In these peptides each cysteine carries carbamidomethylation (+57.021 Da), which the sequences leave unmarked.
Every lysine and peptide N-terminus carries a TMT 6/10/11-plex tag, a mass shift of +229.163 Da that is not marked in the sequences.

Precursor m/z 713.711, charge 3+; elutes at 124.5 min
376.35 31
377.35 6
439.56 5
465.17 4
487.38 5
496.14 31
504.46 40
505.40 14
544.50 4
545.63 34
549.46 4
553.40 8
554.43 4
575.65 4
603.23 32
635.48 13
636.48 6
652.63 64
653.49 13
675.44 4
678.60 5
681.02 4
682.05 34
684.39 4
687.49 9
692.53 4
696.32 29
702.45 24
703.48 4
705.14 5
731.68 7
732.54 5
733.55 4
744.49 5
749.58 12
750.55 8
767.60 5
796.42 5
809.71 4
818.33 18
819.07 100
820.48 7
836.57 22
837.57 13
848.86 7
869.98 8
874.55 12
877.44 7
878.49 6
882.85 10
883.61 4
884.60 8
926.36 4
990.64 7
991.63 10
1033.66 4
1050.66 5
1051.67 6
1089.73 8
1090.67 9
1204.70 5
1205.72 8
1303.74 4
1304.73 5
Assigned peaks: 376.35 -> y1 | 504.46 -> y2 | 635.48 -> y3 | 749.58 -> y4 | 836.57 -> y5 | 1050.66 -> y7 | 575.65 -> y8++ | 990.64 -> b7 | 496.14 -> b7++ | 1089.73 -> b8 | 545.63 -> b8++ | 1204.70 -> b9 | 603.23 -> b9++ | 1303.74 -> b10 | 652.63 -> b10++ | 818.33 -> b13++ | 882.85 -> b14++ | 1033.66 -> y7-NH3 | 696.32 -> y10++ or b11++ | 377.35 -> y1 13C | 505.40 -> y2 13C | 636.48 -> y3 13C | 750.55 -> y4 13C | 837.57 -> y5 13C
Best candidate: DSGYPQIVDVSNMQK
Probability: 99%
Competing matches: none found
Mods: only the fixed ones
Share of listed intensity explained: 52%
Protein match: MAX gene-associated protein (MGA, Q8IWI9)
Location: 2724-2738
Taxon: Homo sapiens

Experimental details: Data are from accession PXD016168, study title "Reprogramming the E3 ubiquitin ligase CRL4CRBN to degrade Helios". Sample source (organism): Homo sapiens. The sample: run type: fraction series; strain: Jurkat; material: cells; health: T-cell acute lymphoblastic leukemia cell line; time: 4 hours; tmt channels: vehicle (DMSO) x3, ALV1 1 µM, ALV2 1 µM; fraction: 20. Digestion was done with trypsin. Instrument: Orbitrap Fusion Lumos, CID. Low-resolution MS/MS; allow 0.5 m/z on fragment masses.